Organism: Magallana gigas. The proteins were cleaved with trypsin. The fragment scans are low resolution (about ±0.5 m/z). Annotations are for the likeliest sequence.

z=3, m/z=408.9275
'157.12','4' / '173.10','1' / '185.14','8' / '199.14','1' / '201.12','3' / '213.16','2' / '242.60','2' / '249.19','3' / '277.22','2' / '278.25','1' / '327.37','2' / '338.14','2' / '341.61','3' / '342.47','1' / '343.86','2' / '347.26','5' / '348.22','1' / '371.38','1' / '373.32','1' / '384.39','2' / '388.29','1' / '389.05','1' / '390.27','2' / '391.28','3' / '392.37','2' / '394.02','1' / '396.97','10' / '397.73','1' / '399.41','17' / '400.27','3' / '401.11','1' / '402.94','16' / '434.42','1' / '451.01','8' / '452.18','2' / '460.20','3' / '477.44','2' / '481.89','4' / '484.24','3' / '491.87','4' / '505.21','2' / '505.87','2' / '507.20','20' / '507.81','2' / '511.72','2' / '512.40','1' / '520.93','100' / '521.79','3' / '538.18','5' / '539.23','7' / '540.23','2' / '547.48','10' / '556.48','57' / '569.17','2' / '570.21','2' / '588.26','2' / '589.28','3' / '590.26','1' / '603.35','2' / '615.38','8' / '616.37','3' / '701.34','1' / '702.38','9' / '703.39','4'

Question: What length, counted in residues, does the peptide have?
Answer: 11 amino acid residues.

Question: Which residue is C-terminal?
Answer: Arginine, symbol R.

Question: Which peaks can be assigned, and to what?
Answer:
  484.24 y4+
  520.93 y9++
  556.48 y10++ +A
  185.14 b2+ +LA
  547.48 y10-H2O++
  402.94 parent-H2O+++

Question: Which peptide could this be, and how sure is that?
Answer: LASEVIKPLVR [0.95]

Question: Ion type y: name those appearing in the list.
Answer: y4, y9 and y10.

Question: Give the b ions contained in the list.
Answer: b2.